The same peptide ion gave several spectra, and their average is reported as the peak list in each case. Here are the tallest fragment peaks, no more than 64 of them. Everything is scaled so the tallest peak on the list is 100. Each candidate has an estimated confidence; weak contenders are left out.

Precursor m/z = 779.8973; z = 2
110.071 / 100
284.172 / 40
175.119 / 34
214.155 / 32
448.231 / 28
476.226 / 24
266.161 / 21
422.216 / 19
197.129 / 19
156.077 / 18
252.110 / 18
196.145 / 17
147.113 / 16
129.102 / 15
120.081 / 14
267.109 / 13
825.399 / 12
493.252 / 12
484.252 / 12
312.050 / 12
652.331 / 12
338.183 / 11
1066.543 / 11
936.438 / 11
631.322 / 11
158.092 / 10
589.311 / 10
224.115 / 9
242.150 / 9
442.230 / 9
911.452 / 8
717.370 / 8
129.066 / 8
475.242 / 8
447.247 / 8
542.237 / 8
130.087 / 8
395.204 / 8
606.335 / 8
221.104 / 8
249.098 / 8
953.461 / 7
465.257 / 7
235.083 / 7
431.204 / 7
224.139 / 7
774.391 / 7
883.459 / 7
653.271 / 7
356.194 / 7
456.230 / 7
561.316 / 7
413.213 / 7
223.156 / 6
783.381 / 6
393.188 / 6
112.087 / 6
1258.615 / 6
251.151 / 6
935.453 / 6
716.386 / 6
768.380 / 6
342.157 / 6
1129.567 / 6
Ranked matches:
  QINHLQGHFAEHK (99%)
Modifications: none; Theoretical neutral mass: 1557.7801 Da; Share of listed intensity explained: 66%; Protein match: Small ribosomal subunit protein uS15 (rpsO, P0ADZ4); Residues: 35-47; Protein's organism: Escherichia coli; Order taken from the database: Q1-I2
Annotated peaks:
y1	147.113
y2	284.172
y3	413.213
y4	484.252
y5	631.322
y6	768.380
y7	825.399
y8	953.461
y9	1066.543
b2	242.150
b3	356.194
b4	493.252
b5	606.335
y1-H2O	129.102
y1-NH3	130.087
y2-H2O	266.161
y3-H2O	395.204
y8-H2O	935.453
y8-NH3	936.438
b2-H2O	224.139
b3-H2O	338.183
b4-H2O	475.242
b4-NH3	476.226
b5-NH3	589.311
b6-H2O	716.386
b6-NH3	717.370
b7-NH3	774.391
b8-NH3	911.452
b8-NH3++	456.230
a2	214.155
a4	465.257
internal-HL-CO	223.156
internal-NH-CO	224.115
internal-EH-H2O	249.098
internal-HL	251.151
internal-NH	252.110
internal-EH	267.109
internal-GHF	342.157
imm(H)	110.071
imm(F)	120.081

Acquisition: Derived from Escherichia coli. Fragmentation mode: HCD.